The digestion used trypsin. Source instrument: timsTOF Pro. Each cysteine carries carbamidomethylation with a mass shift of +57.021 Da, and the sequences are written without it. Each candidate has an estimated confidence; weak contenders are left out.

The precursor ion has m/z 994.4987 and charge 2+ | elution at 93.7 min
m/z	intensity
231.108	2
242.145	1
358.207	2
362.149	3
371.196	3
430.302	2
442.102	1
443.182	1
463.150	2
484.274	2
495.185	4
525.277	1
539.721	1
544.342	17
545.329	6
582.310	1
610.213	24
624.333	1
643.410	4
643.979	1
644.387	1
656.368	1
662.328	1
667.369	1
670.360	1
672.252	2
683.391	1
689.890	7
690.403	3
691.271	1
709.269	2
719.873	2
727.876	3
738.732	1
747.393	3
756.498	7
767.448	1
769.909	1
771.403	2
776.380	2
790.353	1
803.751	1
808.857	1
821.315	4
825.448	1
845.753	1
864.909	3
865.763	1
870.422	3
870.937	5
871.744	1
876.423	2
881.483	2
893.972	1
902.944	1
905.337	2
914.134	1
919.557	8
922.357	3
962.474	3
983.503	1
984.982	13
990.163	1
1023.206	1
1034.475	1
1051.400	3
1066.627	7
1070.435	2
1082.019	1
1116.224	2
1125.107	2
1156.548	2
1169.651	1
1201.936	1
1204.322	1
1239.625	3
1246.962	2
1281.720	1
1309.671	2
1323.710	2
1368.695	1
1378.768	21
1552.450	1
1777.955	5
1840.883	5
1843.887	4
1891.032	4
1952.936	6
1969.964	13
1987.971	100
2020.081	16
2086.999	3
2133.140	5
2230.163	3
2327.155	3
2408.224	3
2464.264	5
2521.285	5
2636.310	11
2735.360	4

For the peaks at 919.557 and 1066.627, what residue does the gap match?
The interval measures 147.070 and matches phenylalanine (F), residue mass 147.068.

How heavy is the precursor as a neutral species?
The neutral mass is 1986.983 Da, from (m/z − 1.00728) × 2.

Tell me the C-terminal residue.
Residue: lysine (K).

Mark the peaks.
430.302  y4
544.342  y5
643.410  y6
756.498  y7
919.557  y8
1066.627  y9
1281.720  y11
1378.768  y12
689.890  y12^2
747.393  y13^2
870.422  y15^2
1840.883  y16
495.185  b4
610.213  b5
821.315  b7
922.357  b8
231.108  b2-18
362.149  b3-18
905.337  b8-17
1051.400  b9-18
1987.971  precursor
463.150  int. TMDD

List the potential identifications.
FTMDDPNTFYLVNGLLK (almost certain, 99%)

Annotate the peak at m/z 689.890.
The ion y12^2 accounts for m/z 689.890: the last 12 residues (PNTFYLVNGLLK), charge 2+.